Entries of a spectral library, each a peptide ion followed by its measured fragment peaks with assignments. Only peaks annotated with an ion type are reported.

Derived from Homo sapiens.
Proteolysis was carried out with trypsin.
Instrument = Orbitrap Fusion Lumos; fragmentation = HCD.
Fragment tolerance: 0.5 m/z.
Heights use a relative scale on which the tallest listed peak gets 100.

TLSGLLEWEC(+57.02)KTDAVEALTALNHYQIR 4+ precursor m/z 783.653
peak 187.2 85 (a2)
peak 215.1 21 (b2)
peak 341.2 4 (b4-H2O)
peak 454.3 4 (b5-H2O)
peak 472.3 5 (b5)
peak 558.4 4 (y9²⁺)
peak 696.4 5 (b7-H2O)
peak 715.0 7 (y12²⁺)
peak 716.5 6 (y5)
peak 807.1 12 (y20³⁺)
peak 830.5 13 (y6)
peak 831.5 7 (y6 13C)
peak 849.8 13 (y21³⁺)
peak 887.8 19 (y22³⁺)
peak 943.5 13 (y7)
peak 973.5 100 (y25³⁺)
peak 1014.6 9 (y8)
peak 1015.5 6 (y8 13C)
peak 1052.1 5 (y18²⁺)
peak 1115.6 13 (y9)
peak 1209.6 4 (y20²⁺)
peak 1210.6 7 (y10-H2O)
ID confidence: confident

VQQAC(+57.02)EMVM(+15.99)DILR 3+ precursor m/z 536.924
peak 175.1 15 (y1)
peak 211.1 7 (b2-NH3)
peak 228.1 19 (b2)
peak 288.2 9 (y2)
peak 332.1 13 (y5²⁺)
peak 349.6 4 (b6-H2O²⁺)
peak 356.2 14 (b3)
peak 381.7 12 (y6²⁺)
peak 401.3 18 (y3)
peak 415.2 5 (b7-H2O²⁺)
peak 427.2 13 (b4)
peak 516.3 54 (y4)
peak 517.3 10 (y4 13C)
peak 587.3 7 (b5)
peak 663.4 100 (y5)
peak 664.4 25 (y5 13C)
peak 682.3 5 (y11-H2O²⁺)
peak 691.3 4 (y11²⁺)
peak 716.3 38 (b6)
peak 717.3 9 (b6 13C)
peak 762.4 45 (y6)
peak 847.3 21 (b7)
peak 848.3 8 (b7 13C)
peak 893.4 15 (y7)
peak 894.4 5 (y7 13C)
peak 946.4 4 (b8)
peak 1022.5 8 (y8)
ID confidence: confident

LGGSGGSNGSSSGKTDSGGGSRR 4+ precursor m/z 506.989
peak 143.1 13 (a2)
peak 171.1 30 (b2)
peak 338.6 31 (y7²⁺)
peak 539.2 11 (y11²⁺)
peak 570.9 100 (y19³⁺)
peak 582.7 18 (y12²⁺)
peak 600.1 68 (y20³⁺)
peak 619.3 39 (y21³⁺)
peak 626.3 70 (y13²⁺)
peak 638.3 61 (y22³⁺)
peak 669.7 26 (y14²⁺)
peak 676.4 11 (y7)
peak 698.3 71 (y15²⁺)
peak 755.8 27 (y16²⁺)
peak 798.9 30 (y17²⁺)
peak 827.4 29 (y18²⁺)
peak 855.8 33 (y19²⁺)
ID confidence: confident